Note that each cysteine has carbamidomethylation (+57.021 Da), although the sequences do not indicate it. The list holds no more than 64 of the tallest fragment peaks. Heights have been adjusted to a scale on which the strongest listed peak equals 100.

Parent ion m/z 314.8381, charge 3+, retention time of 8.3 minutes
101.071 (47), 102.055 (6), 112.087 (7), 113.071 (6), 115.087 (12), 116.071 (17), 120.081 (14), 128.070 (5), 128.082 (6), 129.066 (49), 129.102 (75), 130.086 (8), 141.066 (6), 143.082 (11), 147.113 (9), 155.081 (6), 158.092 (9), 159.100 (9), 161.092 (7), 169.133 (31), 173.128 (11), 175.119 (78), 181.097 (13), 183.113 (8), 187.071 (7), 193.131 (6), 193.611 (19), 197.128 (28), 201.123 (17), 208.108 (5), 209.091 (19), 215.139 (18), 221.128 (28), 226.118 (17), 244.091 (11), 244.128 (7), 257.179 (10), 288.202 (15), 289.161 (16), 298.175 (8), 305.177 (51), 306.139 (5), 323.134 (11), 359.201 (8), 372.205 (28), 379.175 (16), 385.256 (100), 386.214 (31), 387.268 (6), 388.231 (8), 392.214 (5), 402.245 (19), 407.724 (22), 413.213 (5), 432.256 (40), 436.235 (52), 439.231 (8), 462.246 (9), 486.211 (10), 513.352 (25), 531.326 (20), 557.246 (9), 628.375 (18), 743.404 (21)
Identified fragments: y1 175.119; y2 288.202; y3 385.256; y3++ 193.131; y4 513.352; y4++ 257.179; y5 628.375; y6 743.404; y6++ 372.205; y7++ 407.724; y8++ 436.235; b2 129.066; y1-NH3 158.092; a2 101.071; int GAD 244.091; imm(R-NH3) 112.087
Candidate sequences:
#1 AGADDKPLR, firm
Modified residues: none; Formula: C39H67N13O14; Theoretical neutral mass: 941.4930 Da; Precursor error: -0.6 ppm; Backbone bonds with an ion: 8 of 8; Measured neutral mass: 941.492 Da

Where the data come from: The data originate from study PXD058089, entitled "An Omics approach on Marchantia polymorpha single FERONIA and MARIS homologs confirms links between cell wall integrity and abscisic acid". The material is from Marchantia polymorpha. Cleavage enzyme: trypsin. The instrument was Q Exactive Plus, and the fragmentation method was HCD.